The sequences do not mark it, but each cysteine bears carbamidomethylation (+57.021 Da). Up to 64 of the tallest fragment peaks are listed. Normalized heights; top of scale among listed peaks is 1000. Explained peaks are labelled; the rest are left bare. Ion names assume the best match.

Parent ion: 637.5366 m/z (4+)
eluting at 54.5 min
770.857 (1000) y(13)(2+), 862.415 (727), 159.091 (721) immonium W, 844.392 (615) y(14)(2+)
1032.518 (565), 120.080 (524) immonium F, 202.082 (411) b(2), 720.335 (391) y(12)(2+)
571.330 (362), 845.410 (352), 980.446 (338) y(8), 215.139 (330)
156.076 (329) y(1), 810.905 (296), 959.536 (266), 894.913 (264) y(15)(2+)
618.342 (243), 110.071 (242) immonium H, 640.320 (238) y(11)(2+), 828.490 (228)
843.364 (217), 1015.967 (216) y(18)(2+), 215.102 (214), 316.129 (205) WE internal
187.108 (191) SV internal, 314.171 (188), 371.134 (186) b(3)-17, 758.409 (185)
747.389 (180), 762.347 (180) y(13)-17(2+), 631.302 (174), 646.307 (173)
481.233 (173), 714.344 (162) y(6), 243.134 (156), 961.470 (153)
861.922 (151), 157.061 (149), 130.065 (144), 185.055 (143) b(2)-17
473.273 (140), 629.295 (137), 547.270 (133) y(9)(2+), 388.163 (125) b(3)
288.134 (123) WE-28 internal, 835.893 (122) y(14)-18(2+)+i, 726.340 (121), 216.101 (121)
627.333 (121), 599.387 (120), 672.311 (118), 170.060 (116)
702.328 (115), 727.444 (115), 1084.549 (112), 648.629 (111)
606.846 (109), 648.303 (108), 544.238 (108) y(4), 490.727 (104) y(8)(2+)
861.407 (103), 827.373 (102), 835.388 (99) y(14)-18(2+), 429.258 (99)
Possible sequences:
1. SNWEAGNTFTCSVLHEGLHNHH | 99%
PTMs: only the fixed ones | Elemental formula: C109H155N35O35S | Precursor mass error: +1.1 ppm | Matched intensity: 49% | Observed mass: 2546.117 Da

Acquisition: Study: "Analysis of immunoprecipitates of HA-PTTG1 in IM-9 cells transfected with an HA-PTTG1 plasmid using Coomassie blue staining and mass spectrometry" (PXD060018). Sample organism: Homo sapiens. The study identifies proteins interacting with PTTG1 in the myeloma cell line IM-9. Conditions of this sample: strain: IM-9; material: cells; genotype: overexpression of HA-PTTG1; treatment: anti-HA immunoprecipitation (bait HA-PTTG1); extract: anti-HA agarose immunoprecipitate, SDS-PAGE gel bands. Peptides were generated by digestion with trypsin. Mass spectrometer LTQ Orbitrap, fragmentation HCD.